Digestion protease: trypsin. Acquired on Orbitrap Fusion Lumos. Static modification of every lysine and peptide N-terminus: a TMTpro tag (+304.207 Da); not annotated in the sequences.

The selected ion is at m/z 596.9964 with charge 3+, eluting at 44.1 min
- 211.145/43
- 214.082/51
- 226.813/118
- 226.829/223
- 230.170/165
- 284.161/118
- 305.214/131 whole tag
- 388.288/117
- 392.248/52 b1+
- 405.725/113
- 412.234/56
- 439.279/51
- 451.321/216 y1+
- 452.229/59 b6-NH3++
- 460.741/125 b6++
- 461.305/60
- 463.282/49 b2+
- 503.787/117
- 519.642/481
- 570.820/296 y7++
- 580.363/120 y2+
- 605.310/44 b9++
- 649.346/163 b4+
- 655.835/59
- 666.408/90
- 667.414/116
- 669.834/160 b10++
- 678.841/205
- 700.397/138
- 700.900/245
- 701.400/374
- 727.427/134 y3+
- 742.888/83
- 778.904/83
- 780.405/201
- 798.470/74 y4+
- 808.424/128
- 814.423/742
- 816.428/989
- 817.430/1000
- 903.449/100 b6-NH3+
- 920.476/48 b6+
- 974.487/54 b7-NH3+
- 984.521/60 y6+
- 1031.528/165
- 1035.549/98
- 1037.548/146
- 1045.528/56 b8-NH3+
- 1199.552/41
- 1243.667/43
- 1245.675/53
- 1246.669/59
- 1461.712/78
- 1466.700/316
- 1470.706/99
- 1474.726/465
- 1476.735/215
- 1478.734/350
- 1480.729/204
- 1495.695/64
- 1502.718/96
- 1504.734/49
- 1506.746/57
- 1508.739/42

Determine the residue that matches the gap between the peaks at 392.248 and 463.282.
Spacing 71.034 -> alanine (A), residue mass 71.037.

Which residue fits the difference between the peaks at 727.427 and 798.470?
A residue mass of 71.037, that of alanine (A), matches the observed gap of 71.043.

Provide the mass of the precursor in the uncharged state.
1787.967 Da, found by subtracting 1.00728 from the m/z and multiplying the difference by 3.

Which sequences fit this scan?
SAADRDAAFEK
How sure: 99%
Competing matches: -

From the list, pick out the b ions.
b1, b2, b4, b6, b9 and b10.

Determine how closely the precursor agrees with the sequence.
Theory gives m/z 596.9960; the error is then +0.6 ppm.

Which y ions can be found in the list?
y1, y2, y3, y4, y6 and y7.